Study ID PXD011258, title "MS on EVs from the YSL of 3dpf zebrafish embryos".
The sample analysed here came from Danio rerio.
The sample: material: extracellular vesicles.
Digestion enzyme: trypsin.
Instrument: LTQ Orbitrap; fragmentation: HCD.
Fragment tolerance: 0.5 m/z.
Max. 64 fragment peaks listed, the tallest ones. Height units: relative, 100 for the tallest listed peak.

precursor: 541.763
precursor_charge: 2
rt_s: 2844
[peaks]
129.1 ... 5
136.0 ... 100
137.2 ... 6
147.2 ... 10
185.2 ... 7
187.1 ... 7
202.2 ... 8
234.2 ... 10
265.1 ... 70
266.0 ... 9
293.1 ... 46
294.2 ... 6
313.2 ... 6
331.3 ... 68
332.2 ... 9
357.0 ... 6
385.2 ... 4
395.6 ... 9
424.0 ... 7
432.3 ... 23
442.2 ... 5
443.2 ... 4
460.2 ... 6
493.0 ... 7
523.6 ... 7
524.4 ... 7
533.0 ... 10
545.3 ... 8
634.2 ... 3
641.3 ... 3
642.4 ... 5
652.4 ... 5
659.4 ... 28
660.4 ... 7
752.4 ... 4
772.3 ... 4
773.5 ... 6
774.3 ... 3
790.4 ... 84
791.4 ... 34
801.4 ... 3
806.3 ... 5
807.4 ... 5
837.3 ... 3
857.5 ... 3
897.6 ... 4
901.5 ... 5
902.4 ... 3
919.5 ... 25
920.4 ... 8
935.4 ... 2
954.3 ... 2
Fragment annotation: y1 +K = 147.2, y2 +S = 234.2, y3 +P = 331.3, y4 +T = 432.3, y5 +L = 545.3, y6 +N = 659.4, y7 +M = 790.4, y7++ = 395.6, y8 +E = 919.5, y8++ = 460.2, b2 +YE = 293.1, b3 +M = 424.0, b6 +NLT = 752.4, y1-H2O = 129.1, y3-H2O = 313.2, y6-H2O = 641.3, y6-NH3 = 642.4, y7-H2O = 772.3, y7-NH3 = 773.5, y8-H2O = 901.5, b5-NH3 = 634.2, a2 = 265.1, prec-H2O++ = 533.0, y6 isotope = 660.4, y7-NH3 isotope = 774.3, y7 isotope = 791.4, y8 isotope = 920.4
Likeliest peptide: YEMNLTPSK
Match probability: 0.99
Molecular formula: C47H75N11O16S
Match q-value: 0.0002
Protein match: Vitellogenin 3, phosvitinless isoform X1 (vtg3, A0AC58GPD5)
Location: 902-910
Observed mass: 1081.511 Da
Residues the ladder does not order: none